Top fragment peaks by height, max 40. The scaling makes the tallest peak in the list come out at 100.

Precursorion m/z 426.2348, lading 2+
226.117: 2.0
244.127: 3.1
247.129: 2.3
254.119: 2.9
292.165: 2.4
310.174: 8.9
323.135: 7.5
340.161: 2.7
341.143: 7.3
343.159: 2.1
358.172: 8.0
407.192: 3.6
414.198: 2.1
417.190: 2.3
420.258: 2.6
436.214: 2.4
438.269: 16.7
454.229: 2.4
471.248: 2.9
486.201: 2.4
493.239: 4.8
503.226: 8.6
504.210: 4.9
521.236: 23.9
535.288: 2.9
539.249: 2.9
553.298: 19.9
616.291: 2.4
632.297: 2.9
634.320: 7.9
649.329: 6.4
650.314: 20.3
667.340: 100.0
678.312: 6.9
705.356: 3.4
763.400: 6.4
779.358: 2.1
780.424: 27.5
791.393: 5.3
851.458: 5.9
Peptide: ALNDKYK
Confidence: firm, 99%
Mods: none; Elemental formula: C38H62N10O12; Monoisotopic mass: 850.4549 Da; Precursor error: +0.2 ppm; Explained intensity: 76%; Bond coverage: 6 of 6; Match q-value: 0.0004; Precursor neutral mass: 850.455 Da; Order not fixed by the main ion series: none
Identified fragments:
mz,ion
244.13,int(DK)
292.17,y2-H2O
310.17,y2
343.16,int(LND)
358.17,int(NDK)
407.19,int(DKY)
414.20,b4
420.26,y3-H2O
438.27,y3
521.24,int(NDKY)
535.29,y4-H2O
553.30,y4
649.33,y5-H2O
650.31,y5-NH3
667.34,y5
705.36,b6
763.40,y6-NH3
780.42,y6
851.46,p

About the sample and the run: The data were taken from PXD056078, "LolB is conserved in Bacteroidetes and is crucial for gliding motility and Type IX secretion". This sample is of Flavobacterium johnsoniae origin. Peptides were produced with trypsin as the protease. Instrument = timsTOF Pro.